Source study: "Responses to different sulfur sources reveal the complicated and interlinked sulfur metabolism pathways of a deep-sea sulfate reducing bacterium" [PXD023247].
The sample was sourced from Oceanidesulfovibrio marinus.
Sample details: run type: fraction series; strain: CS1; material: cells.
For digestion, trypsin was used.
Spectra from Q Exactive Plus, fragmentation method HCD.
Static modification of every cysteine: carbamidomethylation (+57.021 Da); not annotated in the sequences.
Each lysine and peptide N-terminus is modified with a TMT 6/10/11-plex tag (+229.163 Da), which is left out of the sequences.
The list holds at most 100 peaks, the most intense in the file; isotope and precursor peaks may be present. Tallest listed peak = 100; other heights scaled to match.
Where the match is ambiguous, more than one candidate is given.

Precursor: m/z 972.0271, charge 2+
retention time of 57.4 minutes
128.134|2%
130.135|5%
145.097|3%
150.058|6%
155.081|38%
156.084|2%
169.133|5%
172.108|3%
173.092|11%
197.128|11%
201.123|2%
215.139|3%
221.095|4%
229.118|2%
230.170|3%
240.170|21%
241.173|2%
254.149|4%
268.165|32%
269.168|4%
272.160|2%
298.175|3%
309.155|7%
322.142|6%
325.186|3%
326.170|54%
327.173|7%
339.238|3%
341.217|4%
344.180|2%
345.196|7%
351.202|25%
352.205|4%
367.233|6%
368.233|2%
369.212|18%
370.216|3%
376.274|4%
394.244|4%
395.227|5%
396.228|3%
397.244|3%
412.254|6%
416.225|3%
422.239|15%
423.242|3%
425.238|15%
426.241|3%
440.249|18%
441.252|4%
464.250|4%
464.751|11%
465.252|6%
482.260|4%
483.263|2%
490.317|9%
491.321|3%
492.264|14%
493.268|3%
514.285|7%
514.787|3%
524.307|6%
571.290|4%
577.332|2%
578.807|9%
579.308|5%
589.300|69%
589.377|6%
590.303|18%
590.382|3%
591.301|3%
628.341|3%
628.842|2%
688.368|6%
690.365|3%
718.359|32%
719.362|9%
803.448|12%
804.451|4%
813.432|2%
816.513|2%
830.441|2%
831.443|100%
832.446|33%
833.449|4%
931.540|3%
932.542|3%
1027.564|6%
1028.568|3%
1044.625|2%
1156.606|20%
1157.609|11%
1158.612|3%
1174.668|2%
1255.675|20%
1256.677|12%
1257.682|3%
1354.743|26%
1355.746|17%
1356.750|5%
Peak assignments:
| m/z | ion |
|---|---|
| 150.058 | y1 |
| 221.095 | y2 |
| 322.142 | y3 |
| 589.300 | y6 |
| 688.368 | y7 |
| 345.196 | b1 |
| 492.264 | b2 |
| 718.359 | b4 |
| 831.443 | b5 |
| 1027.564 | b7 |
| 1156.606 | b8 |
| 1255.675 | b9 |
| 1354.743 | b10 |
| 571.290 | y6-H2O |
| 813.432 | b5-H2O |
| 690.365 | a4 |
| 803.448 | a5 |
| 145.097 | internal-TA-CO |
| 155.081 | internal-PG |
| 169.133 | internal-PV-CO |
| 173.092 | internal-TA |
| 197.128 | internal-PV |
| 201.123 | internal-VE-CO |
| 215.139 | internal-IT |
| 229.118 | internal-VE |
| 254.149 | internal-VPG |
| 268.165 | internal-PGI |
| 272.160 | internal-GIT |
| 326.170 | internal-PVE |
| 367.233 | internal-VPGI |
| 369.212 | internal-PGIT |
| 425.238 | internal-PVEV |
| 440.249 | internal-PGITA |
| 524.307 | internal-PVEVV |
| 230.170 | whole tag |
| 128.134 | reporter |
| 130.135 | reporter |
| 156.084 | internal-PG iso1 |
| 269.168 | internal-PGI iso1 |
| 327.173 | internal-PVE iso1 |
| 368.233 | internal-VPGI iso1 |
| 370.216 | internal-PGIT iso1 |
| 426.241 | internal-PVEV iso1 |
| 441.252 | internal-PGITA iso1 |
| 493.268 | b2 iso1 |
| 590.303 | y6 iso1 |
| 591.301 | y6 iso2 |
| 719.362 | b4 iso1 |
| 804.451 | a5 iso1 |
| 832.446 | b5 iso1 |
| 833.449 | b5 iso2 |
| 1028.568 | b7 iso1 |
| 1157.609 | b8 iso1 |
| 1158.612 | b8 iso2 |
| 1256.677 | b9 iso1 |
| 1257.682 | b9 iso2 |
| 1355.746 | b10 iso1 |
| 1356.750 | b10 iso2 |
Candidate: DFPEIPVEVVPGITAM - 0.98
Modifications: only the fixed ones; Mass error: +3.7 ppm; Share of listed intensity explained: 77%; Backbone bonds with an ion: 11 of 15; Precursor neutral mass: 1942.040 Da; Cleavage: one end was not made by the enzyme